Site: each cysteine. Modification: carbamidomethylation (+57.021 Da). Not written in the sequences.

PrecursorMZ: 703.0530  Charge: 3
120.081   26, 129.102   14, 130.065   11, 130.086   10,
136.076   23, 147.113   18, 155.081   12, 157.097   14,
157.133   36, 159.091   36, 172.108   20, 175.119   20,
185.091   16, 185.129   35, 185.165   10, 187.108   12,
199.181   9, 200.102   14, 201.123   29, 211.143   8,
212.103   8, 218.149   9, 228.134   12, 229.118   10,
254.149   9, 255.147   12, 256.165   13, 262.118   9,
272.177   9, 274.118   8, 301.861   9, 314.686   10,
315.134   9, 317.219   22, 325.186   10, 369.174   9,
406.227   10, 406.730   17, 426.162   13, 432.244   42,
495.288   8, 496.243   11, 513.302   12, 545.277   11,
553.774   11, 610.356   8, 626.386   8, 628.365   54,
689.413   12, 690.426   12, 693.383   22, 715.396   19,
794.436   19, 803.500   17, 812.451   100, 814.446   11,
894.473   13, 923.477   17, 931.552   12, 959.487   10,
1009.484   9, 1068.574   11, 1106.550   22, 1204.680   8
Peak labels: {"147.113": "y1 +K", "317.219": "y3 +GL", "432.244": "y4 +N[+0.9840]", "628.365": "y6 +PV", "314.686": "y6++", "715.396": "y7 +S", "812.451": "y8 +P", "406.730": "y8++", "185.129": "b2 +AL", "256.165": "b3 +A", "513.302": "b6 +SLG", "626.386": "b7 +I", "1068.574": "b11", "129.102": "y1-H2O", "130.086": "y1-NH3", "794.436": "y8-H2O", "923.477": "y9-NH3", "325.186": "b4-H2O", "495.288": "b6-H2O", "157.133": "a2", "157.097": "int. PS-CO", "172.108": "int. QA-CO", "185.091": "int. PS", "200.102": "int. QA", "201.123": "int. SL", "228.134": "int. VQ", "369.174": "int. PVN[+0.9840]G", "496.243": "int. PSPVN[+0.9840]"}
Possible peptides:
#1 ALASLGIQQADVQPSPVN[+0.9840]GLK	99%
Modifications: deamidation on N18
Chemical formula: C92H155N25O31
Calculated monoisotopic mass: 2106.1321 Da
Precursor error: +2.4 ppm
Intensity explained: 57%
Bonds covered: 11 of 20

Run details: Peptides were generated by digestion with trypsin. Run on Q Exactive, fragmented with HCD.